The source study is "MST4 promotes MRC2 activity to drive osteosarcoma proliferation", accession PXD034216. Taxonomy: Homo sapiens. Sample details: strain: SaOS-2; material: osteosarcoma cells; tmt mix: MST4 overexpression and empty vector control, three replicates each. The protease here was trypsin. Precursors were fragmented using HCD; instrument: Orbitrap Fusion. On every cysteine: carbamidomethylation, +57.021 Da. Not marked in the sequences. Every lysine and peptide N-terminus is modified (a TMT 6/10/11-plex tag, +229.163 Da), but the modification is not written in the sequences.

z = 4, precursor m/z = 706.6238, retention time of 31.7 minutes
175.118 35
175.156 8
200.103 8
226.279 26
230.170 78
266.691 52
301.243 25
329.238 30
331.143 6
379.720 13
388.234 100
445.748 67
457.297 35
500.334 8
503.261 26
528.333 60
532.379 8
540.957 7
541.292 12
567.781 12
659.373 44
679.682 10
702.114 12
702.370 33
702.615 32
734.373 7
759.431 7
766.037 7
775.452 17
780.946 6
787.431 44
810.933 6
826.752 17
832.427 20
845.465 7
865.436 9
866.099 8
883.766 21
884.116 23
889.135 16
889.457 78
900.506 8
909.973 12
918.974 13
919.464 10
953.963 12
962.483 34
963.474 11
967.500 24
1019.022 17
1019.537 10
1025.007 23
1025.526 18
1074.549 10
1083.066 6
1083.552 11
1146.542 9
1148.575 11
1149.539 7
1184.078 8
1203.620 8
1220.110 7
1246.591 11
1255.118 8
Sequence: VQAMQISSEKEEDDNEKR
Confidence in the match: confident
Calculated monoisotopic mass: 2822.4689 Da; Precursor error: -1.0 ppm; Matched intensity: 76%; Bonds covered: 15 of 17; Residues the ladder does not order: S8-E9, N15-E16
Ions assigned:
| m/z | ion |
|---|---|
| 388.234 | y(4)++ |
| 230.170 | tag ion |
| 445.748 | y(5)++ |
| 528.333 | b(3) |
| 266.691 | y(2)++ |
| 659.373 | b(4) |
| 787.431 | b(5) |
| 175.118 | y(1) |
| 457.297 | b(2) |
| 962.483 | y(12)++ |
| 702.370 | p-NH3++++ |
| 702.615 | p-NH3++++ isotope |
| 329.238 | b(1) |
| 503.261 | y(6)++ |
| 301.243 | a(1) |
| 967.500 | b(13)++ |
| 1025.007 | b(14)++ |
| 832.427 | y(17)+++ |
| 1019.022 | y(13)++ |
| 775.452 | y(4) |
| 918.974 | y(11)++ |
| 379.720 | y(4)-NH3++ |
| 702.114 | p-H2O++++ |
| 909.973 | b(12)++ |
| 567.781 | y(7)++ |
| 953.963 | y(12)-NH3++ |
| 541.292 | y(9)+++ isotope |
| 1148.575 | y(15)++ |
| 1074.549 | y(14)-NH3++ |
| 679.682 | y(13)+++ |
| 1146.542 | b(16)++ |
| 200.103 | internal QA |
| 500.334 | a(3) |
| 532.379 | y(2) |
| 900.506 | b(6) |
| 1203.620 | b(9) |
| 1184.078 | y(16)++ |
| 845.465 | b(11)++ |
| 540.957 | y(9)+++ |
| 331.143 | internal QAM |
| 810.933 | y(9)++ |
| 780.946 | b(10)++ |
| 1083.066 | y(14)++ |